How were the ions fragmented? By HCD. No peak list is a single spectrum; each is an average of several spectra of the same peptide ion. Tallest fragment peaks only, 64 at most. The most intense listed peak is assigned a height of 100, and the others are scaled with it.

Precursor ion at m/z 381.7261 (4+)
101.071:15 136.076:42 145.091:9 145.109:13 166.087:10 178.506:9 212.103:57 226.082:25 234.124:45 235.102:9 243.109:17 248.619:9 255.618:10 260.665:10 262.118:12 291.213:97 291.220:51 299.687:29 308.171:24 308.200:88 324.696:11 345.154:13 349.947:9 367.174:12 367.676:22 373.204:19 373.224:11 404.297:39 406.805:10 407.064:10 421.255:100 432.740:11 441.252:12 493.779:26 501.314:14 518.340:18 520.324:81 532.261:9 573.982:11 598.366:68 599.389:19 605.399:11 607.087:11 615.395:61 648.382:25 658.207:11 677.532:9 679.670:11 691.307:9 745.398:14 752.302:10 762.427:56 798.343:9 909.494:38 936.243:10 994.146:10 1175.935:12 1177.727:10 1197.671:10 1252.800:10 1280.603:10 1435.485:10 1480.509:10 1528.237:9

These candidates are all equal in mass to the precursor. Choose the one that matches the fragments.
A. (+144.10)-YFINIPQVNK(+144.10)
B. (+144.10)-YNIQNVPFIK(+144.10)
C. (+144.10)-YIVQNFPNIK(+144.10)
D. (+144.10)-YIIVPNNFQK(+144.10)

(C)
For the b and y ions, the match counts are 2 for A, 3 for B, 11 for C and 3 for D.

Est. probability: 0.99
Fragment matches:
* 421.26 = b2
* 291.21 = y1
* 308.20 = y4++
* 520.32 = b3
* 598.37 = y4-NH3
* 615.40 = y4
* 212.10 = internal PN
* 762.43 = b5
* 234.12 = internal NF-CO
* 136.08 = Y immonium
* 404.30 = y2
* 909.49 = b6
* 299.69 = y4-NH3++
* 648.38 = b4
* 308.17 = b1
* 518.34 = y3
* 243.11 = internal QN
* 101.07 = Q immonium
* 501.31 = y3-NH3
* 745.40 = b5-NH3
* 145.11 = whole tag
* 262.12 = internal NF
* 373.22 = y5-NH3++